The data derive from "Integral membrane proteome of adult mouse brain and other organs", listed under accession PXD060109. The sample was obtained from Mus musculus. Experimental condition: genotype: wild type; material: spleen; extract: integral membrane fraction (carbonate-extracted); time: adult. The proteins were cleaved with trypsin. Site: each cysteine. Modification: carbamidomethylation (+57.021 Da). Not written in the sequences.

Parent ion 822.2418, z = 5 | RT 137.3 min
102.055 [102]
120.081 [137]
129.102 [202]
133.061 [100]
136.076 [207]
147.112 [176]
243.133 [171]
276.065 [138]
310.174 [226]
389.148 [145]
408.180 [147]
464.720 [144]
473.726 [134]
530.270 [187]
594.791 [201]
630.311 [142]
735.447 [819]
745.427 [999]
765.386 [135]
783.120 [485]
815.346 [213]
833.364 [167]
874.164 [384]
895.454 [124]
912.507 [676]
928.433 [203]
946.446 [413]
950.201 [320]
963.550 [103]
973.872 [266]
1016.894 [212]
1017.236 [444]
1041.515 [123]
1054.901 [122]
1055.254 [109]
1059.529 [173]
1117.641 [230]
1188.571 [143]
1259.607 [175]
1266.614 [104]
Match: KDGS[+27.9949]ASGTTLLEALDCILPPTRPTDKPLRLPLQDVYK [unlikely, 10%]; or KDGSAS[+27.9949]GTTLLEALDCILPPTRPTDKPLRLPLQDVYK [unlikely, 10%]; or KDGSASGT[+27.9949]TLLEALDCILPPTRPTDKPLRLPLQDVYK [unlikely, 5%]; or KDGSASGTT[+27.9949]LLEALDCILPPTRPTDKPLRLPLQDVYK [unlikely, 5%]; or another sequence or form [likely, 70%]
The site of the modification is ambiguous.
Fragment ions, taking the likeliest candidate: 102.055 -> imm(E) | 129.102 -> y1-H2O | 136.076 -> imm(Y) | 147.112 -> y1 | 243.133 -> internal-LE | 276.065 -> internal-DC | 310.174 -> y2 | 389.148 -> internal-LDC | 408.180 -> b9-H2O++ | 464.720 -> b10-H2O++ | 473.726 -> b10++ | 530.270 -> b11++ | 594.791 -> b12++ | 630.311 -> b13++ | 735.447 -> y12++ | 745.427 -> y19+++ | 783.120 -> y20+++ | 815.346 -> b9-H2O | 833.364 -> b9 | 874.164 -> y22+++ | 912.507 -> y23+++ | 928.433 -> b10-H2O | 946.446 -> b10 | 950.201 -> y24+++ | 973.872 -> y25+++ | 1016.894 -> y26+++ | 1017.236 -> y26+++ isotope | 1041.515 -> b11-H2O | 1059.529 -> b11 | 1117.641 -> y19++ | 1188.571 -> b12 | 1259.607 -> b13